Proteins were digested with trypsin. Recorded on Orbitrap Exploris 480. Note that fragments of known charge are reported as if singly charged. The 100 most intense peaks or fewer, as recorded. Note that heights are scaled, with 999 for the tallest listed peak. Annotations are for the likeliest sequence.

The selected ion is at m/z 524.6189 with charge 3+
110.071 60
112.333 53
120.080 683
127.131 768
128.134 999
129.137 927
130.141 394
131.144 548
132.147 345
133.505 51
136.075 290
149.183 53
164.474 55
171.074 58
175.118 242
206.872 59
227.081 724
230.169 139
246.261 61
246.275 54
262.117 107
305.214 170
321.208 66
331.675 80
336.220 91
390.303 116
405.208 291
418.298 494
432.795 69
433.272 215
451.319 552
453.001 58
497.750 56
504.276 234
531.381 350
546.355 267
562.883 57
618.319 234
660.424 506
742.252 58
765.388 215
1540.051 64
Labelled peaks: 120.080 -> immonium F; 127.131 -> reporter; 128.134 -> reporter; 129.137 -> reporter; 130.141 -> reporter; 131.144 -> reporter; 132.147 -> reporter; 175.118 -> y1; 262.117 -> FN internal; 305.214 -> cleaved tag; 390.303 -> a1; 405.208 -> y3; 418.298 -> b1; 504.276 -> y4; 531.381 -> b2; 618.319 -> y5; 660.424 -> b3; 765.388 -> y6
Potential peptides:
1) [TMTpro]-ILEM[Oxidation]FNVTER (confidence 99%)
Modifications: a TMTpro tag on the N-terminus and oxidation on M4; Monoisotopic mass: 1570.8350 Da; Mass error: -0.1 ppm; Matched intensity: 70%